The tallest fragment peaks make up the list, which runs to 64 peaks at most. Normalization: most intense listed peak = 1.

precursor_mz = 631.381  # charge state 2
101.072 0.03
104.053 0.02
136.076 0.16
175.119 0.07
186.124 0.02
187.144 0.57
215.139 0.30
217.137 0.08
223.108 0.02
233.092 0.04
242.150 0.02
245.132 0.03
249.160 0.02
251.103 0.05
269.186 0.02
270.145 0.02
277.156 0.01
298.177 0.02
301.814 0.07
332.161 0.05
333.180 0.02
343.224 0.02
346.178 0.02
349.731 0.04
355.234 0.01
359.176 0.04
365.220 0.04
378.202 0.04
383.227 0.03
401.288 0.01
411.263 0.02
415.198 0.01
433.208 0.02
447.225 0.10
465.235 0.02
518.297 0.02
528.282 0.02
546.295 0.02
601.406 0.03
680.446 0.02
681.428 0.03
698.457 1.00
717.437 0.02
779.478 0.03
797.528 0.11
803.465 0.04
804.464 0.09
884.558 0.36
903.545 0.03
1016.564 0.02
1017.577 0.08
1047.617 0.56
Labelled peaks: y1 = 175.119, y3 = 401.288, y5 = 601.406, y6 = 698.457, y6 2+ = 349.731, y7 = 797.528, y8 = 884.558, y9 = 1047.617, b2 = 215.139, b3 = 378.202, b4 = 465.235, y6-H2O = 680.446, y6-NH3 = 681.428, b4-H2O = 447.225, b5-H2O = 546.295, a2 = 187.144, int(YS-CO) = 223.108, int(YS-H2O) = 233.092, int(LY-CO) = 249.160, int(YS) = 251.103, int(LY) = 277.156, int(VPT) = 298.177, int(PTVL) = 411.263, Imm-Y = 136.076
Peptide: TLYSVPTVLLR
Probability: 99%
Chemical formula: C59H100N14O16
Calculated mass: 1260.7442 Da
Intensity explained: 80%
Backbone bonds with an ion: 7 of 10
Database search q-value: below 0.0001
From protein: Major royal jelly protein (SMACR_08521, A0A8S8ZCS8)
Location: 324-334
Observed mass: 1260.747 Da

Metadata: Organism(s): Sordaria macrospora. Conditions of this sample: strain: R19027 (wild type); genotype: wild type; genome: PRJNA391581; material: mycelium; time: 7 days; medium: BMM liquid medium; method: trypsin digestion, pH 8. Protease for the digest: trypsin.